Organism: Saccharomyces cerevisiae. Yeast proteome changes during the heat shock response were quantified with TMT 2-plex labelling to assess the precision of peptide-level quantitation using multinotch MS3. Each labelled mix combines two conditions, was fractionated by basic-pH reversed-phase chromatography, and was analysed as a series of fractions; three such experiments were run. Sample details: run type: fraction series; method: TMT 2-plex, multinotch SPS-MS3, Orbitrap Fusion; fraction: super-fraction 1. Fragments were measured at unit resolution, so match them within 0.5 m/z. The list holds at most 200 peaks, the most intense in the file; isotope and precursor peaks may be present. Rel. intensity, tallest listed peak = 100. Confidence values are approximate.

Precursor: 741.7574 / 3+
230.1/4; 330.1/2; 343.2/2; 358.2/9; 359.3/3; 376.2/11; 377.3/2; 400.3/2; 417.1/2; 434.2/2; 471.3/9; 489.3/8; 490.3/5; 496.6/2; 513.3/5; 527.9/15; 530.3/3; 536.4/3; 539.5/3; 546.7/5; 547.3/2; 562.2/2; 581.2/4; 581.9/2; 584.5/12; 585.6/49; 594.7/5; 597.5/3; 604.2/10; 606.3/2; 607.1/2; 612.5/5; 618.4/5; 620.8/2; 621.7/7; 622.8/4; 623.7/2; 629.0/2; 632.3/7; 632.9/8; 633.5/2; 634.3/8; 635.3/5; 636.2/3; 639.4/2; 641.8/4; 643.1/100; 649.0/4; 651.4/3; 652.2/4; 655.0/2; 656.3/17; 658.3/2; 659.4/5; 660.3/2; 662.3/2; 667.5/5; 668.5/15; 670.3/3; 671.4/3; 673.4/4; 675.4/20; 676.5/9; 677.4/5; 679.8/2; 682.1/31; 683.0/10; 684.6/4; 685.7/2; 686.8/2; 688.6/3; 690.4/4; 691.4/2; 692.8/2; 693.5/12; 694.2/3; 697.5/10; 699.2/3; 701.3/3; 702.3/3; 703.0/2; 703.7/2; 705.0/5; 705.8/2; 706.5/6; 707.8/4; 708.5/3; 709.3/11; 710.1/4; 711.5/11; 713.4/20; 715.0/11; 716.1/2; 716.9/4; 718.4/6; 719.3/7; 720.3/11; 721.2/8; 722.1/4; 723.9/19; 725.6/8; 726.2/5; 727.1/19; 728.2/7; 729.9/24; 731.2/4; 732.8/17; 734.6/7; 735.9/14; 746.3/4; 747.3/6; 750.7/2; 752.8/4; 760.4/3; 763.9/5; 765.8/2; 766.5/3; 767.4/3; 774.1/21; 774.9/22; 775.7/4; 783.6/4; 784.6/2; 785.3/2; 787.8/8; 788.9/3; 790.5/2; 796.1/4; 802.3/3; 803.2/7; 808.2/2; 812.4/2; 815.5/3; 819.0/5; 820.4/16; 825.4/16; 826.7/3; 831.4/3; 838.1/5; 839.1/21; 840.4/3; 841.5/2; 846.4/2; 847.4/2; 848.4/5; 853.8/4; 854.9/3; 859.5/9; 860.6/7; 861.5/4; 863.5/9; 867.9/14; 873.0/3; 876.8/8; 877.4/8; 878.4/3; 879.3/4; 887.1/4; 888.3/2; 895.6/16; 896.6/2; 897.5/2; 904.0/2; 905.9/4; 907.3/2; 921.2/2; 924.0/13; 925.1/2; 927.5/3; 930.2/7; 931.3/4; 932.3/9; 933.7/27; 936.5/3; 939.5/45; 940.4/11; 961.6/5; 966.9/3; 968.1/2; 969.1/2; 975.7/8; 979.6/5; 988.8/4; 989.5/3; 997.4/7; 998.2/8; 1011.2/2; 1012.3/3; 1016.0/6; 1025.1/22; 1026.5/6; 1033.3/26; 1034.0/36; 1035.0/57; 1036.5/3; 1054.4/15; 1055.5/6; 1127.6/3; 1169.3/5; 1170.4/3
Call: (tmt)-QLLLK(tmt)DDTYQLC(cam)VR
Estimated probability: 0.99
Modifications: a TMT 6/10/11-plex tag on the N-terminus, a TMT 6/10/11-plex tag on K5 and carbamidomethylation on C12
Elemental formula: C93[13C]8H169N23[15N]2O28S
Share of listed intensity explained: 32%
Cleavages seen: 12 of 13
Source protein: 26S proteasome regulatory subunit RPN3 (RPN3, P40016)
Taxon: Saccharomyces cerevisiae
Residues whose order the peaks leave open: K5-D6
Annotation:
b1	358.2
b1 iso1	359.3
y3	434.2
b2	471.3
y8++ or b5++	527.9
b3	584.5
y9++ or b6++	585.6
b7++	643.1
y5	675.4
y5 iso1	676.5
b8++	693.5
b4	697.5
precursor-H2O+++	735.9
b9++	774.9
y11++ or y6-H2O	820.4
b10++	839.1
y12++	877.4
b11++	895.6
y13++	933.7
y7	939.5
y7 iso1	940.4
b12++	975.7
b13++	1025.1
y8	1054.4
y8 iso1	1055.5